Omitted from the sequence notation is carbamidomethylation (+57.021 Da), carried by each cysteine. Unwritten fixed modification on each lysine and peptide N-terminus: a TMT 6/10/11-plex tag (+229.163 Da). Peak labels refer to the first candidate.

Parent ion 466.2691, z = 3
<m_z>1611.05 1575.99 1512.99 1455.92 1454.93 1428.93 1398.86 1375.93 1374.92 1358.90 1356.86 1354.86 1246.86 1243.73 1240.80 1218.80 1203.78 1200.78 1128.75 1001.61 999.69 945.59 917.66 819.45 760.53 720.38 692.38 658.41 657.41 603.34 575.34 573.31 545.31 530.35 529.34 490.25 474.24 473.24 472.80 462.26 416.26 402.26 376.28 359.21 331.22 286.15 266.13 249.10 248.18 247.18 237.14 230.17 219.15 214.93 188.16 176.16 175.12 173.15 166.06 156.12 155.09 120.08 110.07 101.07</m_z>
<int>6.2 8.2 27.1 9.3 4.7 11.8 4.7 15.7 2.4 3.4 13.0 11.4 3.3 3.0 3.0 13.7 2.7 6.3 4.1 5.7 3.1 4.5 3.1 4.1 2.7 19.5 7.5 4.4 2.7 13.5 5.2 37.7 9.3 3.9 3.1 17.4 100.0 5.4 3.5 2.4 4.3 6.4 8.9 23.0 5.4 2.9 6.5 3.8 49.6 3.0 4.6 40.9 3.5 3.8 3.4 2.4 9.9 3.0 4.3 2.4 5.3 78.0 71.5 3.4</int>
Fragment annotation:
immonium Q	101.07
immonium H	110.07
y1	175.12
tag ion	230.17
y2-NH3	286.15
a1	331.22
b1	359.21
y3	416.26
a2	462.26
b2	490.25
y4	529.34
a3	575.34
b3	603.34
y5	657.41
Candidate: EMLHQIIQR [0.99]
Modifications: only the fixed ones; Chemical formula: C58[13C]4H106N17[15N]O16S; Bond coverage: 7 of 8; Taxon: Homo sapiens

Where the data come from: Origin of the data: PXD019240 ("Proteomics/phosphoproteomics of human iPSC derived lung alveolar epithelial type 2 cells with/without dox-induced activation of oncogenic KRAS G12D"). Sample origin: Homo sapiens. Experimental condition: strain: iPSC line with NKX2-1 GFP and SFTPC tdTomato reporters; material: iPSC-derived alveolar epithelial type 2 cells; genotype: doxycycline-inducible KRAS G12D in AAVS1; extract: whole proteome; tmt mix: doxycycline vs vehicle. The digest was prepared with trypsin. Data were collected on Q Exactive HF-X. Fragment m/z values are singly charged equivalents where a charge could be assigned, and as recorded otherwise.